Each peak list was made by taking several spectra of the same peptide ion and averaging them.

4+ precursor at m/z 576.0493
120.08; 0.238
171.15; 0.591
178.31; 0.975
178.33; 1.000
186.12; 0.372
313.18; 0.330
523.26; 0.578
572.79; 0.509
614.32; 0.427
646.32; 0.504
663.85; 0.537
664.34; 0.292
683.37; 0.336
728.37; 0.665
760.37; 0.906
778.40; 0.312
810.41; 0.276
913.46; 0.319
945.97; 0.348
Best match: VVNVGDVVEVM(ox)VLDIDEERR (90%)
PTMs: oxidation on M11
Chemical formula: C97H165N27O35S
Monoisotopic mass: 2300.1682 Da
Share of listed intensity explained: 51%
From protein: Small ribosomal subunit protein bS1 (rpsA, P0AG67)
Order taken from the database: V1-N3, V4-V7, E9-V10, L13-R20
Marked peaks:
* 760.37 = y12^2
* 728.37 = y12-CH4SO^2
* 171.15 = a2
* 523.26 = y8^2
* 572.79 = y9^2
* 646.32 = y10^2
* 614.32 = y10-CH4SO^2
* 683.37 = b7
* 313.18 = b3

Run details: Taxonomy: Escherichia coli. Peptide fragmentation: HCD.